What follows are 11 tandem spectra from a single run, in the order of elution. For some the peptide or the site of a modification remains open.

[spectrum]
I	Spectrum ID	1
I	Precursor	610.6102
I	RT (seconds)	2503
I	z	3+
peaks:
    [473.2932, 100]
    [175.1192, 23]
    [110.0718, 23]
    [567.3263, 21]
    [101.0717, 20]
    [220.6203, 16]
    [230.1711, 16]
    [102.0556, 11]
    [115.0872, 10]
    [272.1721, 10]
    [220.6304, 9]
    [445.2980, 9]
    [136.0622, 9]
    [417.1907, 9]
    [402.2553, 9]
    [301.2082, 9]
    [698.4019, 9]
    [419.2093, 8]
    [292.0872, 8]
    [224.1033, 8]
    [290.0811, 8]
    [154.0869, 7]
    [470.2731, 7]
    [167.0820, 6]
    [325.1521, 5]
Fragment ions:
- immonium Q, 101.0717
- immonium H, 110.0718
- y1, 175.1192
- cleaved tag, 230.1711
- b1, 301.2082
- b2, 402.2553
- y3, 419.2093
- a3, 445.2980
- b3, 473.2932
- b5, 698.4019
Peptide matches:
#1 (+229.16)-ATAPQT(+79.97)QHVS(+79.97)PM(+15.99)R as its M+1 isotope, probability 98%
Theoretical neutral mass: 1827.7943 Da | Bond coverage: 6 of 12 | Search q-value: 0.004

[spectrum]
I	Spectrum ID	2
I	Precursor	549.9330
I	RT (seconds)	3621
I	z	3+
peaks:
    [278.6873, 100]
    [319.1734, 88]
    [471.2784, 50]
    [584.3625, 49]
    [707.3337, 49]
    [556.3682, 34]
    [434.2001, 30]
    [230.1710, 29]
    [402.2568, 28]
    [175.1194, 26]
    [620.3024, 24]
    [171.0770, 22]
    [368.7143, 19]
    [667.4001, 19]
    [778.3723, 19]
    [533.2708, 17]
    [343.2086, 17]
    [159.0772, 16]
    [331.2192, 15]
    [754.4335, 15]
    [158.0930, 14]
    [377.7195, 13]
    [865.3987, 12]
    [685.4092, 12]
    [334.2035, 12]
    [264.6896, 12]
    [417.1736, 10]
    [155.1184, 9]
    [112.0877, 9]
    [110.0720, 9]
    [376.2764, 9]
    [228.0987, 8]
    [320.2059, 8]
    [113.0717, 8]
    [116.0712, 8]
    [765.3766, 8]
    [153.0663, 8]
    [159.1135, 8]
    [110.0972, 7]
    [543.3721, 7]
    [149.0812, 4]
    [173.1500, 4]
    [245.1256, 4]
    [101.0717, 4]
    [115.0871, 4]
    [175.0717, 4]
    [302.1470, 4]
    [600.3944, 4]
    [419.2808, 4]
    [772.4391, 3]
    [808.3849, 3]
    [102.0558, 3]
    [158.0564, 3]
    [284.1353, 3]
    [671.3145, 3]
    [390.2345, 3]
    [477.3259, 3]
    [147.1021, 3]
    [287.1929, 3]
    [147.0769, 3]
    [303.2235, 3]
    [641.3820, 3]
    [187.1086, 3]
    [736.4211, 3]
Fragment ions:
- immonium R-NH3, 112.0877
- internal-SS-CO, 147.0769
- y1-NH3, 158.0930
- internal-SA, 159.0772
- internal-SV-CO, 159.1135
- internal-SS, 175.0717
- y1, 175.1194
- internal-SV, 187.1086
- cleaved tag, 230.1710
- y2-NH3, 245.1256
- y3-NH3, 302.1470
- a1, 303.2235
- y3, 319.1734
- b1, 331.2192
- b2, 402.2568
- y4-NH3, 417.1736
- y4, 434.2001
- b3-H3PO4, 471.2784
- y5, 533.2708
- b4-H3PO4, 584.3625
- y6, 620.3024
- b5-H3PO4, 685.4092
- y7, 707.3337
- b5-H2O, 765.3766
- b6-H3PO4, 772.4391
- y8, 778.3723
- y9, 865.3987
Peptide matches:
#1 (+229.16)-TAS(+79.97)LTSASSVDGSR, probability 99%
Theoretical neutral mass: 1646.7715 Da | Bond coverage: 10 of 13 | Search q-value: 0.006

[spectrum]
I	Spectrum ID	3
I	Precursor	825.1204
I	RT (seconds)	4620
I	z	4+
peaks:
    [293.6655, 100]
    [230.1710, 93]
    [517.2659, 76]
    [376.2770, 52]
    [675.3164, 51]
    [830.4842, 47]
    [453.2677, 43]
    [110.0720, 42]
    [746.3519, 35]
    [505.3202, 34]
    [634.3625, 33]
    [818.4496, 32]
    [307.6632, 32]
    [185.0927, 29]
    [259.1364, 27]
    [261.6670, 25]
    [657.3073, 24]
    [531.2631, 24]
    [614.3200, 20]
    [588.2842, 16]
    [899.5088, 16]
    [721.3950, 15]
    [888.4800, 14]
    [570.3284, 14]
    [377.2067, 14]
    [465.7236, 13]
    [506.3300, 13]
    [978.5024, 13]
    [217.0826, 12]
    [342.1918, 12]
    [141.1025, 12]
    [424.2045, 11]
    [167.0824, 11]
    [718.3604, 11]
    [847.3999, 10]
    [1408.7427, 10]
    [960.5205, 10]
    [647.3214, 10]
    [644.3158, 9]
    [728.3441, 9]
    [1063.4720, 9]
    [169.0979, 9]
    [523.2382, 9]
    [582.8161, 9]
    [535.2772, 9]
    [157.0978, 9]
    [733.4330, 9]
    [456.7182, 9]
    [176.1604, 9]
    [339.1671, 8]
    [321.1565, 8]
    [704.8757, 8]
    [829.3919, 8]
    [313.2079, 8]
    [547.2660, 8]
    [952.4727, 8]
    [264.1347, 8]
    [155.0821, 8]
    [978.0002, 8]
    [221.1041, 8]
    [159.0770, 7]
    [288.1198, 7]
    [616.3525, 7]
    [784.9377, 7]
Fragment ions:
- immonium H, 110.0720
- cleaved tag, 230.1710
- internal-PPSG, 339.1671
- y1, 376.2770
- b1, 377.2067
- y2, 505.3202
- b3-H3PO4, 517.2659
- y8-H3PO4²⁺, 582.8161
- b4-H3PO4, 614.3200
- y3-H2O, 616.3525
- y3, 634.3625
- y10-H3PO4²⁺, 704.8757
- y4, 733.4330
- y5, 830.4842
- y6-H3PO4, 899.5088
- b8-H3PO4, 952.4727
- y10-H3PO4, 1408.7427
Peptide matches:
#1 (+229.16)-M(+15.99)AS(+79.97)PPPSGPPSAAHT(+79.97)PFHQS(+79.97)PVEEK(+229.16), probability 70%
#2 (+229.16)-M(+15.99)AS(+79.97)PPPSGPPS(+79.97)AAHTPFHQS(+79.97)PVEEK(+229.16), probability 20%
These differ only in where the modification sits.

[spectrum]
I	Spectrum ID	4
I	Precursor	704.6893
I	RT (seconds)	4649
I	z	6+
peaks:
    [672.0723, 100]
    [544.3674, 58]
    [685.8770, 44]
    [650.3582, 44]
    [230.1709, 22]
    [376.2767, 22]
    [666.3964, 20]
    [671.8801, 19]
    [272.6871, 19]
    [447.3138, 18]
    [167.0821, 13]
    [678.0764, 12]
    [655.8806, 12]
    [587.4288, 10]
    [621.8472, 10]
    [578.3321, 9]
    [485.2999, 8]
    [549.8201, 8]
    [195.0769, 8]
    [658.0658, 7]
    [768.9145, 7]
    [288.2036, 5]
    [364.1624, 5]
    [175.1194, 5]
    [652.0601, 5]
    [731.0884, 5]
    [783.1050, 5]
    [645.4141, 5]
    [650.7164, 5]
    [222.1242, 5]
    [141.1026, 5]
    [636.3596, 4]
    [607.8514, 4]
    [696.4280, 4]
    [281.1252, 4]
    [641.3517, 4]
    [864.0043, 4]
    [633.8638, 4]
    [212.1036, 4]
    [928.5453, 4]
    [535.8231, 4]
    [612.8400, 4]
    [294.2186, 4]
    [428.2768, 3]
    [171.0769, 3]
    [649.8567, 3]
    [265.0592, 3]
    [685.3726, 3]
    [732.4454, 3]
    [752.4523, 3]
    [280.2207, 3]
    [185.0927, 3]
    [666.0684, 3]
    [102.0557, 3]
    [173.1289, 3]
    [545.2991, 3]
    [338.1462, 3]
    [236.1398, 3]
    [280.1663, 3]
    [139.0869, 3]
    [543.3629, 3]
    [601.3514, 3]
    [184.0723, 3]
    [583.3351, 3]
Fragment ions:
- immonium E, 102.0557
- internal-SP-H2O, 167.0821
- internal-SP, 185.0927
- internal-PN, 212.1036
- cleaved tag, 230.1709
- internal-PS(+79.97), 265.0592
- y3²⁺, 272.6871
- b1²⁺, 294.2186
- y1, 376.2767
- b4²⁺, 428.2768
- y2, 447.3138
- b5²⁺, 485.2999
- y3, 544.3674
- b6²⁺, 549.8201
- b7²⁺, 578.3321
- b1, 587.4288
- b8-H2O²⁺, 612.8400
- b8²⁺, 621.8472
- b9-H2O²⁺, 641.3517
- y4, 645.4141
- b9²⁺, 650.3582
- b10²⁺, 685.8770
- y5, 732.4454
- b12-H3PO4²⁺, 768.9145
Peptide matches:
#1 (+229.16)-K(+229.16)PGNNEGSGAPS(+79.97)PLSK(+229.16)S(+79.97)SPATTVTS(+79.97)PNSTPAK(+229.16), probability 20%
#2 (+229.16)-K(+229.16)PGNNEGSGAPS(+79.97)PLS(+79.97)K(+229.16)SSPATTVTS(+79.97)PNSTPAK(+229.16), probability 15%
#3 (+229.16)-K(+229.16)PGNNEGSGAPS(+79.97)PLSK(+229.16)S(+79.97)S(+79.97)PATTVTSPNSTPAK(+229.16), probability 15%
#4 (+229.16)-K(+229.16)PGNNEGSGAPS(+79.97)PLS(+79.97)K(+229.16)SS(+79.97)PATTVTSPNSTPAK(+229.16), probability 15%
These differ only in where the modification sits.

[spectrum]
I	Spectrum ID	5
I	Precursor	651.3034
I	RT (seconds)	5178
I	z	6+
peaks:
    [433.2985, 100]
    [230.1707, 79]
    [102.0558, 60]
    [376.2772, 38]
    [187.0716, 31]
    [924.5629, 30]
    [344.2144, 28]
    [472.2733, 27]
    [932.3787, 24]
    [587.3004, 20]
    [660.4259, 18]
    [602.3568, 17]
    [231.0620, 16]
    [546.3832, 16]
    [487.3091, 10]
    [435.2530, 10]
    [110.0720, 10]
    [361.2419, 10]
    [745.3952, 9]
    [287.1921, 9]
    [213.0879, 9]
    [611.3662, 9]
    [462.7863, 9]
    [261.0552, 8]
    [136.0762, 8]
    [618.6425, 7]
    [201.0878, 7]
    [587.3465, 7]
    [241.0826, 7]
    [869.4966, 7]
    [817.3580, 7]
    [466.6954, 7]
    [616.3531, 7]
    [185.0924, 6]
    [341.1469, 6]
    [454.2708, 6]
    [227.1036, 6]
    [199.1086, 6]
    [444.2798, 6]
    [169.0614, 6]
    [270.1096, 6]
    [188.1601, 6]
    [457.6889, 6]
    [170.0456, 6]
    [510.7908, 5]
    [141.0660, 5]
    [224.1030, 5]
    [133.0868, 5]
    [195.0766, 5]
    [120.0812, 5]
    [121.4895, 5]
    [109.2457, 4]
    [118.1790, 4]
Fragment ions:
- immonium E, 102.0558
- internal-DA, 187.0716
- internal-EP-CO, 199.1086
- internal-AE, 201.0878
- internal-EP, 227.1036
- cleaved tag, 230.1707
- internal-DD, 231.0620
- b1, 287.1921
- internal-PEN, 341.1469
- b2, 344.2144
- y1, 376.2772
- y2, 433.2985
- y6-NH3²⁺, 435.2530
- a3, 444.2798
- b3, 472.2733
- internal-EK(+229.16), 487.3091
- y3, 546.3832
- b4, 587.3004
- internal-EEK(+229.16), 616.3531
- y4, 660.4259
- internal-EEEK(+229.16), 745.3952
- b6, 817.3580
- y6-NH3, 869.4966
- b7, 932.3787
Peptide matches:
#1 (+229.16)-GGQDDDDAET(+79.97)GLTEGEGEGEEEK(+229.16)EPENLGK(+229.16) as its M+1 isotope, probability 55%
#2 (+229.16)-GGQDDDDAETGLT(+79.97)EGEGEGEEEK(+229.16)EPENLGK(+229.16) as its M+1 isotope, probability 35%
These differ only in where the modification sits.

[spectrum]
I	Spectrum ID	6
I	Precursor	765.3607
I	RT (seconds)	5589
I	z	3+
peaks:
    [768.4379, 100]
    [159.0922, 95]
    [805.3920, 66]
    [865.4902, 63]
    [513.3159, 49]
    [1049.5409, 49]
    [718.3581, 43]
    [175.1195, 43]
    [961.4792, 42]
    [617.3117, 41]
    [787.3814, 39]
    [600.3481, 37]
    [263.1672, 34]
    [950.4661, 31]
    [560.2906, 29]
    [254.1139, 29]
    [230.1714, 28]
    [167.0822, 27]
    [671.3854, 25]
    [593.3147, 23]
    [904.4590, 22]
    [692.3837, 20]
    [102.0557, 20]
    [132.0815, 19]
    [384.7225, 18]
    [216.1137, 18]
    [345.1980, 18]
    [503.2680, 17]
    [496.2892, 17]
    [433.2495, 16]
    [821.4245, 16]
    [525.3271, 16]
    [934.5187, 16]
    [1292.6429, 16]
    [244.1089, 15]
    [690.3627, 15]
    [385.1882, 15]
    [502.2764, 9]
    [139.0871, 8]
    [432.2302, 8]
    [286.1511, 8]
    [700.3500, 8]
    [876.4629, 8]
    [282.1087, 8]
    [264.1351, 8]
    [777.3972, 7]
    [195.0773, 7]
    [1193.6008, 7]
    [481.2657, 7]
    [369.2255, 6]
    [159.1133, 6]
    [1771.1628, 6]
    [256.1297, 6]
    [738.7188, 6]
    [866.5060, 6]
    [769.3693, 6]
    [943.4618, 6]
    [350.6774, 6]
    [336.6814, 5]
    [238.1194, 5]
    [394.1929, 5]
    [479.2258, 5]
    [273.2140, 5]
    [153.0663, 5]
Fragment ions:
- immonium W, 159.0922
- y1, 175.1195
- internal-GW-CO, 216.1137
- cleaved tag, 230.1714
- internal-PAS-H2O, 238.1194
- internal-GW, 244.1089
- internal-PAS, 256.1297
- y2-NH3, 286.1511
- b1, 345.1980
- y7²⁺, 384.7225
- b2, 432.2302
- y8²⁺, 433.2495
- y4-NH3, 496.2892
- b3, 503.2680
- y4, 513.3159
- b4, 560.2906
- y5, 600.3481
- b5, 617.3117
- y6, 671.3854
- b6-H3PO4, 700.3500
- y7, 768.4379
- b7-H3PO4, 787.3814
- y8, 865.4902
- y9-H2O, 934.5187
- y10-H2O, 1049.5409
- y12-H2O, 1292.6429
Peptide matches:
#1 (+229.16)-N(+0.98)SAGGT(+79.97)SVGWDSPPASPLQR, probability 90%
Theoretical neutral mass: 2293.0579 Da | Bond coverage: 11 of 19

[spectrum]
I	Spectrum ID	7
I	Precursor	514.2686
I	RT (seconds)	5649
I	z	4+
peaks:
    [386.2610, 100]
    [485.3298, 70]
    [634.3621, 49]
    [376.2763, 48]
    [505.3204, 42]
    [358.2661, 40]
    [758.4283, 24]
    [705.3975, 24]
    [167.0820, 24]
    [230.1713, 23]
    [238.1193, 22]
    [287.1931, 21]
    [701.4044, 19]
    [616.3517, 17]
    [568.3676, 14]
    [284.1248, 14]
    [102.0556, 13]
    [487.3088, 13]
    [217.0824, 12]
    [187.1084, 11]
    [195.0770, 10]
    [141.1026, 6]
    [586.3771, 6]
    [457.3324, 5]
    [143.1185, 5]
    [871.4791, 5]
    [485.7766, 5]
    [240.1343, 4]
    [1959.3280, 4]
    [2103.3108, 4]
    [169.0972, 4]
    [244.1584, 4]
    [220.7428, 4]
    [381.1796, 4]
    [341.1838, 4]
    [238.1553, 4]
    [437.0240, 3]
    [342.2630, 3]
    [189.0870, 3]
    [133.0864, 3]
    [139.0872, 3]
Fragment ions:
- immonium E, 102.0556
- internal-PA-CO, 141.1026
- internal-PA, 169.0972
- internal-TN(+0.98)-CO, 189.0870
- internal-TN(+0.98), 217.0824
- cleaved tag, 230.1713
- y2-H2O²⁺, 244.1584
- b1, 287.1931
- a2, 358.2661
- y1, 376.2763
- b2, 386.2610
- a3, 457.3324
- b3, 485.3298
- y7-H3PO4²⁺, 485.7766
- y2-H2O, 487.3088
- y2, 505.3204
- b4-H2O, 568.3676
- b4, 586.3771
- y3-H2O, 616.3517
- y3, 634.3621
- b5, 701.4044
- y4, 705.3975
- b6, 758.4283
- y6-H3PO4, 871.4791
Peptide matches:
#1 (+229.16)-GVVTN(+0.98)GLDVS(+79.97)PAEEK(+229.16), probability 90%
Theoretical neutral mass: 2053.0386 Da | Bond coverage: 10 of 14

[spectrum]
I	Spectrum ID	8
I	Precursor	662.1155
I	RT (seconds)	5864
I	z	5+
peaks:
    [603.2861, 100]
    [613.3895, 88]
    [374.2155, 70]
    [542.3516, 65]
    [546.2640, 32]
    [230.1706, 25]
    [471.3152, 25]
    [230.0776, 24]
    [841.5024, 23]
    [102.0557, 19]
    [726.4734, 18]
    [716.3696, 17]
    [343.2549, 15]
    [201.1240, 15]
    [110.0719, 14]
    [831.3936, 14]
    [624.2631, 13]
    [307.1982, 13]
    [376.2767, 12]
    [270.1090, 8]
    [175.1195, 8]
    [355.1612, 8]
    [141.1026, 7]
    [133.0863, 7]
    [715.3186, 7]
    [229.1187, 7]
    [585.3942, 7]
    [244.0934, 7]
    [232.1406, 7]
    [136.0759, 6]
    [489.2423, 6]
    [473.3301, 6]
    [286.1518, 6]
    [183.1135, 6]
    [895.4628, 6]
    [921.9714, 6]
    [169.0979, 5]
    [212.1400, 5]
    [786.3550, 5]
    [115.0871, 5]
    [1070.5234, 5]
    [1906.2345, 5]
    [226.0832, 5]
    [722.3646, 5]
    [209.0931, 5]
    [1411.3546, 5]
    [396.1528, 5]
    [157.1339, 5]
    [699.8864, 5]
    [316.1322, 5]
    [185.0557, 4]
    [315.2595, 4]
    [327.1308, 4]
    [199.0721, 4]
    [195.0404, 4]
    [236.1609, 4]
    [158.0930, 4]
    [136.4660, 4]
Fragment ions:
- immonium E, 102.0557
- internal-PA-CO, 141.1026
- y1-NH3, 158.0930
- internal-PA, 169.0979
- y1, 175.1195
- internal-LD-CO, 201.1240
- internal-NE-H2O, 226.0832
- internal-LD, 229.1187
- internal-DN, 230.0776
- cleaved tag, 230.1706
- y2, 232.1406
- internal-NE, 244.0934
- internal-PGN(+0.98), 270.1090
- y3-NH3, 286.1518
- a1, 315.2595
- internal-PAM(+15.99), 316.1322
- internal-PGN(+0.98)G, 327.1308
- b1, 343.2549
- y4, 374.2155
- b2, 471.3152
- y5, 489.2423
- b3, 542.3516
- y6, 546.2640
- a4, 585.3942
- y7, 603.2861
- b4, 613.3895
- y8, 716.3696
- b5, 726.4734
- y9, 831.3936
- b6, 841.5024
- y12-H3PO4, 1070.5234
Peptide matches:
#1 (+229.16)-LQAALDNEAGGRPAM(+15.99)EPGN(+0.98)GS(+79.97)LDLGGDAAGR, probability 45%
#2 (+229.16)-LQAALDNEAGGRPAM(+15.99)EPGNGS(+79.97)LDLGGDAAGR as its M+1 isotope, probability 35%
A deamidated peptide is hard to tell from a heavier isotope of the unmodified one.

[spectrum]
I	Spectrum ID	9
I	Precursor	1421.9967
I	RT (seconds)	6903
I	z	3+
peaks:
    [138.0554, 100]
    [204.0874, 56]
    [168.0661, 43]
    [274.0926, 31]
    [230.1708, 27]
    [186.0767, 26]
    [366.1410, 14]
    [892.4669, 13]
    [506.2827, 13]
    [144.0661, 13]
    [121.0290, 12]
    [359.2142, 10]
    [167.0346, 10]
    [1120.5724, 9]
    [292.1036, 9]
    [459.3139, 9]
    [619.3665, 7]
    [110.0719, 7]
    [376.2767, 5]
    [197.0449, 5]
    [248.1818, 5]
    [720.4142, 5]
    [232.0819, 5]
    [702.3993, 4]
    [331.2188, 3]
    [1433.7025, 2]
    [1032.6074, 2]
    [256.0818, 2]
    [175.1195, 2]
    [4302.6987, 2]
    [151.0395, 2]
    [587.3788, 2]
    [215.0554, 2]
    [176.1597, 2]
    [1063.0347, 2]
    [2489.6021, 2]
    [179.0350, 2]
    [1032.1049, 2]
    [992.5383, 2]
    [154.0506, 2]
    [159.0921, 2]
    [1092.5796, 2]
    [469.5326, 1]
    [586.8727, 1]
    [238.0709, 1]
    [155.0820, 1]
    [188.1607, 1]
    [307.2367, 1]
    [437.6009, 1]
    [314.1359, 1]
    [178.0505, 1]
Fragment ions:
- immonium H, 110.0719
- immonium W, 159.0921
- cleaved tag, 230.1708
- a1, 331.2188
- b1, 359.2142
- y1, 376.2767
- y2-CH4SO, 459.3139
- b2, 506.2827
- b3, 619.3665
- b4-H2O, 702.3993
- b4, 720.4142
- b6, 892.4669
- a8, 1092.5796
- b8, 1120.5724
- b11, 1433.7025
Peptide matches:
#1 (+229.16)-EFITGDVEPTDAESAWHS(+79.97)ENEEEDK(+229.16)LAGDM(+15.99)K(+229.16) as its M+1 isotope, probability 45%
#2 (+229.16)-EFITGDVEPTDAES(+79.97)AWHSENEEEDK(+229.16)LAGDM(+15.99)K(+229.16) as its M+1 isotope, probability 40%
#3 (+229.16)-EFITGDVEPTDAES(+79.97)AWHSEN(+0.98)EEEDK(+229.16)LAGDM(+15.99)K(+229.16), probability 5%

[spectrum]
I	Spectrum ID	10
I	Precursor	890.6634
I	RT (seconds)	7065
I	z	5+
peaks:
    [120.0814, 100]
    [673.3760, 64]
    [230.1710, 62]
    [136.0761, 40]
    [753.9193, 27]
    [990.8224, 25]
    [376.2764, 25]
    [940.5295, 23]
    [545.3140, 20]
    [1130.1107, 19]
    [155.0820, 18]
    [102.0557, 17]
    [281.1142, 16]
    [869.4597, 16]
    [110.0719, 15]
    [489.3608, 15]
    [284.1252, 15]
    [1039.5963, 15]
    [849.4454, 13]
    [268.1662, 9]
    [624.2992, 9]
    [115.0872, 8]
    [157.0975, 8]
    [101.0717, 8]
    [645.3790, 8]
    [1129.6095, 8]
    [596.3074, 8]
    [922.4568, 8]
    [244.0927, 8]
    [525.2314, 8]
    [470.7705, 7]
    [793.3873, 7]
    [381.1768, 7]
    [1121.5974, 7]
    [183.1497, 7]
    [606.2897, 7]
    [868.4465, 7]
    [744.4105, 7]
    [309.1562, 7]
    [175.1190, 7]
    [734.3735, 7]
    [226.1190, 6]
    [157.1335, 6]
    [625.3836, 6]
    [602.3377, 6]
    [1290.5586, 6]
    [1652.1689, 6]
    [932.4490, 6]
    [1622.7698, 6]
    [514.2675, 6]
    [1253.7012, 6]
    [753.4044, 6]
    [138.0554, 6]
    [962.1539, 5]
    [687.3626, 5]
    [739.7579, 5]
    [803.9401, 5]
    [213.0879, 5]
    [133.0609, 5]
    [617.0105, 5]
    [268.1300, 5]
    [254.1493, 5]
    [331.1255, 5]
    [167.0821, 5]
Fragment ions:
- immonium Q, 101.0717
- immonium E, 102.0557
- immonium Y, 136.0761
- internal-GAP, 226.1190
- cleaved tag, 230.1710
- internal-DGA, 244.0927
- internal-VPG, 254.1493
- internal-PIG, 268.1662
- internal-PGE, 284.1252
- internal-PGPG, 309.1562
- internal-DQS, 331.1255
- y1, 376.2764
- internal-PPGE, 381.1768
- y6²⁺, 514.2675
- internal-PPGEGS, 525.2314
- b3, 545.3140
- b4, 602.3377
- a5, 645.3790
- b5, 673.3760
- y10-NH3²⁺, 734.3735
- y11-H3PO4²⁺, 744.4105
- y11²⁺, 793.3873
- y13-H3PO4²⁺, 869.4597
- b8, 940.5295
- b9, 1039.5963
- y19-H3PO4²⁺, 1129.6095
- y19-H3PO4²⁺ M+1, 1130.1107
- b11, 1253.7012
Peptide matches:
#1 (+229.16)-SLDGAPIGVVDQSPPGEGSVPGPGVISYTTIQDGRRDS(+79.97)K(+229.16) as its M+2 isotope, probability 80%

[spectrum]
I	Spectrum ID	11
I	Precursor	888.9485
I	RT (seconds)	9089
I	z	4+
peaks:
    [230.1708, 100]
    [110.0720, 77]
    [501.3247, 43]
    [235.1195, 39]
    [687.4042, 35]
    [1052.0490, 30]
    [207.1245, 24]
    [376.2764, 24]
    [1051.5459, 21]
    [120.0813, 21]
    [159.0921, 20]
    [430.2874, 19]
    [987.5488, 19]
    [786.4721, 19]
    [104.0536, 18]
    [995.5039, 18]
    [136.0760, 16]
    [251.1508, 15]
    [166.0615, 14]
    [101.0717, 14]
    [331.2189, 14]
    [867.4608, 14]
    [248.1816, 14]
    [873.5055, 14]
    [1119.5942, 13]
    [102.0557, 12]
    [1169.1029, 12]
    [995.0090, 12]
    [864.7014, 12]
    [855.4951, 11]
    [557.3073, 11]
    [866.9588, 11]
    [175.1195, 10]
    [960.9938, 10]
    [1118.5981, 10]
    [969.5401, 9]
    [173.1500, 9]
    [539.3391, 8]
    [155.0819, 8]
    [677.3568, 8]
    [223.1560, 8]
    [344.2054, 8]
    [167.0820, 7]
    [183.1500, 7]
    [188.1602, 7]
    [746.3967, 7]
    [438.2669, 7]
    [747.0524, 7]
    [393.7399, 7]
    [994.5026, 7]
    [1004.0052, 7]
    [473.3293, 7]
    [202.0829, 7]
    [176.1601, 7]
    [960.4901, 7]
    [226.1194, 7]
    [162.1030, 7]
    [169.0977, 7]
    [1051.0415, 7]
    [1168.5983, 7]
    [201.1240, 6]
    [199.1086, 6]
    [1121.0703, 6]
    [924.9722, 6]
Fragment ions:
- immonium E, 102.0557
- immonium M, 104.0536
- immonium H, 110.0720
- immonium Y, 136.0760
- immonium W, 159.0921
- cleaved tag, 230.1708
- b1, 331.2189
- y1, 376.2764
- b2, 430.2874
- a3, 473.3293
- b3, 501.3247
- y2, 539.3391
- b4, 687.4042
- b5, 786.4721
- b6-H2O, 855.4951
- y12²⁺, 866.9588
- y12²⁺ M+1, 867.4608
- b6, 873.5055
- b7-H2O, 969.5401
- b7, 987.5488
- y15-H3PO4²⁺, 994.5026
- y15-H3PO4²⁺ M+1, 995.0090
- y15-H3PO4²⁺ M+2, 995.5039
- y16-H3PO4²⁺, 1051.0415
- y16-H3PO4²⁺ M+1, 1051.5459
- y16-H3PO4²⁺ M+2, 1052.0490
- b8, 1118.5981
- b8 M+1, 1119.5942
Peptide matches:
#1 (+229.16)-TVAWVSNMPHLS(+79.97)ADIESAHIEREEYK(+229.16) as its M+2 isotope, probability 90%
#2 (+229.16)-TVAWVSNMPHLSADIES(+79.97)AHIEREEYK(+229.16) as its M+2 isotope, probability 10%
These differ only in where the modification sits.
Theoretical neutral mass: 3549.7369 Da | Bond coverage: 11 of 25 | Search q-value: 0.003

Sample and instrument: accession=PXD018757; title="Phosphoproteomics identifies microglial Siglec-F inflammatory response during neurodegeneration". Sample origin: Mus musculus. Experimental condition: method: TMT labelled, phosphopeptide enrichment, LC-MS/MS. Proteins were proteolysed with trypsin. These are HCD spectra.